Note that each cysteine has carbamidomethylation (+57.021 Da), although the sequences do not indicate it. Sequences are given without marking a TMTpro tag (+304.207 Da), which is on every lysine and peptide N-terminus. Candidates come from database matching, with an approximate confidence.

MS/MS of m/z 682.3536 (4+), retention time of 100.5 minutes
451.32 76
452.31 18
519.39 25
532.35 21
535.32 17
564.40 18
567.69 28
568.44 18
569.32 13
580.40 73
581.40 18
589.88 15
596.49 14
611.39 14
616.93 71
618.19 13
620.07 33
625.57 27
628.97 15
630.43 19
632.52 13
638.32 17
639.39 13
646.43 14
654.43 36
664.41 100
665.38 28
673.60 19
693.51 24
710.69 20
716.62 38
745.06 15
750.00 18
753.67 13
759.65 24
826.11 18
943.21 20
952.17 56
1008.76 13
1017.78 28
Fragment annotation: 451.32 = y1 | 580.40 = y2 | 693.51 = y3 | 745.06 = y9^2 | 535.32 = b2 | 632.52 = b3 | 620.07 = b8^2 | 750.00 = b10^2 | 952.17 = b13^2 | 1017.78 = b14^2 | 943.21 = b13-H2O^2 | 452.31 = y1 isotope | 581.40 = y2 isotope
Proposed peptides:
  TEPFEENSFLEQFMIEK [90%]
Mods: only the fixed ones; Molecular formula: C112[13C]14H190N22[15N]4O38S; Calculated mass: 2725.3806 Da; Precursor mass error: +1.7 ppm; Explained intensity: 38%; Cleavages seen: 8 of 16; Precursor neutral mass: 2725.385 Da

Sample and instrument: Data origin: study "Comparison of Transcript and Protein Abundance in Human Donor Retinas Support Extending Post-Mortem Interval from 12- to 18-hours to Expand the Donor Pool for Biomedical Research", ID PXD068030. The analysed material came from Homo sapiens. Sample conditions: material: retina (macular punch inferior to fovea); mixed in multiplex: post-mortem interval 12 h and 18 h, 7 donors; fraction: high pH fraction 27% acetonitrile. The protease here was trypsin. Mass spectrometer Orbitrap Eclipse, fragmentation CID. The fragment scans are low resolution (about ±0.5 m/z).